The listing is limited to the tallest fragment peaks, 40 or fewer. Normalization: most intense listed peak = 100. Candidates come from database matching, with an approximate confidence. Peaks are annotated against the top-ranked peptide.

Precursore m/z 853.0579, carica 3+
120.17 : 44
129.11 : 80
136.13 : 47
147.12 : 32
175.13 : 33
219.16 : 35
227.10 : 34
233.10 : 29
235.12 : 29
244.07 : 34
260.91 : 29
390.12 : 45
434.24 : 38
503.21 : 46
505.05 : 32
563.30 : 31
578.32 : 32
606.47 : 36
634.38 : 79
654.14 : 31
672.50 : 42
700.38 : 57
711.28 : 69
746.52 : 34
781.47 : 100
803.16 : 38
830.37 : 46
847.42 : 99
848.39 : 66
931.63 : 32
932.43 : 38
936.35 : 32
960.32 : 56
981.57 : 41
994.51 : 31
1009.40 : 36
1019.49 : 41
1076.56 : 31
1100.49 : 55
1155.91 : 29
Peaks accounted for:
120.17	F immonium
129.11	y1-H2O
147.12	y1
434.24	y4
563.30	y5
634.38	y6
700.38	b6
711.28	b12++
781.47	y7
830.37	b7-NH3
1009.40	y9
Best hit: EREN(deam)GLFLDDDDQDLFAESTVK [moderate]

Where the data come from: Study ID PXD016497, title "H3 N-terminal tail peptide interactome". Biological source: Xenopus laevis. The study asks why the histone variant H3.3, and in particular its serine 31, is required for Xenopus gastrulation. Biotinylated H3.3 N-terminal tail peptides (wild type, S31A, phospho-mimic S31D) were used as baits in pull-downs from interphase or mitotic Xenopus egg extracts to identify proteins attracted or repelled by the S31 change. Sample conditions: material: egg extract; extract: biotinylated H3.3 N-terminal tail peptide pull-down, streptavidin beads. The digest was prepared with trypsin. Which instrument and fragmentation? Orbitrap Fusion and HCD. Fragment masses are of low resolution, good to about 0.5 m/z.